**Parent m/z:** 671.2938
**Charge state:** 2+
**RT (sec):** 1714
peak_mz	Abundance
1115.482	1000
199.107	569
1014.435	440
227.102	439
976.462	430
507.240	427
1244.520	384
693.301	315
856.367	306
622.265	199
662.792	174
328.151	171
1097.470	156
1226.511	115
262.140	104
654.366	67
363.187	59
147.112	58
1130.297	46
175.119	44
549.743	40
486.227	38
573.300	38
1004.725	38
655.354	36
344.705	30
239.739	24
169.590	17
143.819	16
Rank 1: PETGTYADGSTDK (99%)
Modified residues: none | Molecular formula: C55H84N14O25 | Theoretical neutral mass: 1340.5732 Da | Precursor error: -0.1 ppm | Share of listed intensity explained: 82% | Backbone bonds with an ion: 10 of 12 | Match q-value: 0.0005 | Protein match: SUPPRESSOR-OF-WHITE-APRICOT/SURP RNA-binding domain containing protein 1 (SWAP1, O49570) | Location: 591-603 | Species: Arabidopsis thaliana | Precursor neutral mass: 1340.573 Da | Order not shown by the fragments: G4-T5, G9-S10
Peak assignments:
ion	m/z
y1	147.112
a2	199.107
b2	227.102
y2	262.140
b3	328.151
y3	363.187
y5	507.240
y6	622.265
y7	693.301
y8	856.367
y10	1014.435
y11-H2O	1097.470
y11	1115.482
y12-H2O	1226.511
y12	1244.520

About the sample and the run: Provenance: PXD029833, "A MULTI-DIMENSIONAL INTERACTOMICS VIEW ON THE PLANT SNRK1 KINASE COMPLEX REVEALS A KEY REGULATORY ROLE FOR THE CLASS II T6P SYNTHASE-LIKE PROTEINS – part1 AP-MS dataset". Sampled organism(s): Arabidopsis thaliana. Cleavage enzyme: trypsin.